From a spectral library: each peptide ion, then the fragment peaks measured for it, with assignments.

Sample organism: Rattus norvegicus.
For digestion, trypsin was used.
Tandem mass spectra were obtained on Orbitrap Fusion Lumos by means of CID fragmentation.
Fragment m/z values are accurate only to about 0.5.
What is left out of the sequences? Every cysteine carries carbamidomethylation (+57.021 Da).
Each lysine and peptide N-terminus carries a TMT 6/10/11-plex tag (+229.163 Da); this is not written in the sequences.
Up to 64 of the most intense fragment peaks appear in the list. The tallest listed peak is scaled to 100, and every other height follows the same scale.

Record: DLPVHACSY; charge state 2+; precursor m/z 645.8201
<pre>
#1 511.74(100) (b7^2)
#2 637.02(92) (precursor-18^2)
#3 541.63(60)
#4 791.42(55) (b5)
#5 654.40(54) (b4)
#6 555.26(52) (b3)
#7 862.52(45) (b6)
#8 546.36(38)
#9 396.26(38) (b5^2)
#10 500.70(37)
#11 858.38(35)
#12 624.59(33)
#13 431.71(32) (b6^2)
#14 619.34(32)
#15 497.68(27)
#16 627.77(24)
#17 854.38(24)
#18 633.97(21)
#19 780.21(19)
#20 613.89(18)
#21 509.77(18)
#22 591.21(17)
#23 345.17(16) (b1)
#24 440.26(15) (b2-18)
#25 458.15(15) (b2)
#26 429.11(14) (y3)
#27 622.11(14)
#28 595.43(13)
#29 626.31(13)
#30 629.79(12)
#31 1082.49(12)
#32 564.31(12)
#33 532.35(11)
#34 946.53(10) (y8)
#35 640.00(10)
#36 622.88(10)
#37 636.35(9) (b4-18)
#38 833.43(9) (y7)
#39 461.89(9)
#40 618.45(9)
#41 514.08(9)
#42 637.92(9)
#43 515.45(8)
#44 677.86(8)
#45 683.54(8)
#46 1003.54(8)
#47 621.14(8)
#48 931.80(8)
#49 566.25(7)
#50 789.62(7)
#51 450.03(7)
#52 577.38(7)
#53 623.72(7)
#54 849.43(7)
#55 247.98(7)
#56 1134.64(7)
#57 763.51(6) (a5)
#58 567.50(6)
#59 583.30(6)
#60 752.78(6)
#61 550.72(6)
#62 726.77(6)
#63 520.60(6)
#64 288.27(6)
</pre>
Confidence: confident, 99%

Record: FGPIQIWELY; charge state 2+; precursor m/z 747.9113
<pre>
#1 657.40(100)
#2 600.87(89)
#3 885.52(36) (b6)
#4 1200.74(23) (b8)
#5 536.35(16)
#6 738.97(15) (precursor-18^2)
#7 1071.69(11) (b7)
#8 610.31(11) (y4)
#9 698.43(11)
#10 641.83(9)
#11 772.50(8) (b5)
#12 316.13(7)
#13 682.19(7)
#14 429.24(7)
#15 295.19(5) (y2)
#16 644.55(4) (b4)
#17 1185.60(4)
#18 542.26(4)
#19 691.41(4)
#20 723.42(3) (y5)
#21 673.34(3)
#22 851.44(3) (y6)
#23 443.23(3)
#24 684.38(3)
#25 424.21(3) (y3)
#26 859.42(2)
#27 690.72(2)
#28 725.48(2)
#29 658.40(2)
#30 689.61(2)
#31 593.19(2)
#32 738.07(2)
#33 586.78(2)
#34 601.76(2)
#35 406.16(2)
#36 616.93(2)
#37 560.13(2)
#38 729.97(1)
#39 643.17(1)
#40 716.34(1)
#41 719.41(1)
#42 676.12(1)
#43 1313.71(1)
#44 376.30(1)
#45 735.81(1)
#46 648.05(1)
#47 1201.88(1) (b8 isotope)
</pre>
Confidence: confident, 99%

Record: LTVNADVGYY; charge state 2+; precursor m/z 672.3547
<pre>
#1 581.85(100)
#2 999.60(55) (b8)
#3 500.30(43)
#4 942.53(31) (b7)
#5 663.39(19) (precursor-18^2)
#6 471.75(15)
#7 654.32(13)
#8 1097.70(12)
#9 644.43(10)
#10 402.19(9) (y3)
#11 573.01(9)
#12 843.54(9) (b6)
#13 998.67(9)
#14 543.37(8) (b3)
#15 655.38(8)
#16 567.91(7)
#17 869.54(5)
#18 345.15(5) (y2)
#19 247.14(5)
#20 1162.68(4) (b9)
#21 501.33(4)
#22 728.39(4) (b5)
#23 637.22(4)
#24 581.13(4)
#25 589.64(3)
#26 559.33(3)
#27 616.27(3) (y5)
#28 636.12(3)
#29 346.21(3)
#30 660.15(3)
#31 627.42(3)
#32 658.41(3)
#33 657.38(3) (b4)
#34 640.36(3) (b4-17)
#35 343.28(3) (b1)
#36 628.42(2)
#37 444.27(2) (b2)
#38 532.30(2)
#39 607.93(2)
#40 457.29(2)
#41 572.13(2)
#42 606.74(2)
#43 525.44(2) (b3-18)
#44 583.13(2)
#45 649.13(2)
#46 376.28(2)
#47 1000.61(2) (b8 isotope)
#48 221.15(2)
#49 601.31(2)
#50 645.44(2)
#51 801.42(2)
#52 472.42(2)
#53 615.41(2)
#54 580.03(2)
#55 475.28(2)
#56 651.54(2)
#57 811.29(2)
#58 600.28(2)
#59 540.27(2)
#60 530.34(2)
#61 943.46(2) (b7 isotope)
#62 541.32(2)
#63 623.53(2)
#64 513.32(2)
</pre>
Confidence: confident, 99%